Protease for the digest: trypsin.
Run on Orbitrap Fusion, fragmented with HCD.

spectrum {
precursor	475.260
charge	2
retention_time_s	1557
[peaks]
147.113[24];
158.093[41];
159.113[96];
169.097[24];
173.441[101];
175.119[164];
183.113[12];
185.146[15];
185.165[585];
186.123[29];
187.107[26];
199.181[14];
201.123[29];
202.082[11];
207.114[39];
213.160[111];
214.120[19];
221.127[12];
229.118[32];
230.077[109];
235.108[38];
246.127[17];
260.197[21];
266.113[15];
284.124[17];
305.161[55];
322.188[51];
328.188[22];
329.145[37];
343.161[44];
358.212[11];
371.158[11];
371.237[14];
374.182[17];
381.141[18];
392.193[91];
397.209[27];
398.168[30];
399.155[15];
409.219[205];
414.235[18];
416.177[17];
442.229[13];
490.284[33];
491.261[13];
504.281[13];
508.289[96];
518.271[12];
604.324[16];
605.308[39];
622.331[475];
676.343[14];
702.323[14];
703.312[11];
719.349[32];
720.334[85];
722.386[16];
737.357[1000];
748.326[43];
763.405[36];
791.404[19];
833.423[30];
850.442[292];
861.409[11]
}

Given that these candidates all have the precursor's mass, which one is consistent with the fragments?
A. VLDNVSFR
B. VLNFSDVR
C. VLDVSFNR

Option A. A count of matched b and y ions gives 10 for A, 5 for B and 6 for C.

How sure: 99%
Peak labels: 158.09 [y1-NH3]; 159.11 [int VS-CO]; 169.10 [int VS-H2O]; 175.12 [y1]; 185.17 [a2]; 186.12 [int NV-CO]; 187.11 [int VS]; 201.12 [int LD-CO]; 202.08 [int DN-CO]; 207.11 [int SF-CO]; 213.16 [b2]; 214.12 [int NV]; 229.12 [int LD]; 230.08 [int DN]; 235.11 [int SF]; 305.16 [y2-NH3]; 322.19 [y2]; 328.19 [b3]; 329.15 [int DNV]; 343.16 [int LDN]; 392.19 [y3-NH3]; 409.22 [y3]; 414.24 [a4]; 416.18 [int DNVS]; 442.23 [b4]; 491.26 [y4-NH3]; 508.29 [y4]; 604.32 [y5-H2O]; 605.31 [y5-NH3]; 622.33 [y5]; 719.35 [y6-H2O]; 720.33 [y6-NH3]; 737.36 [y6]; 833.42 [y7-NH3]; 850.44 [y7]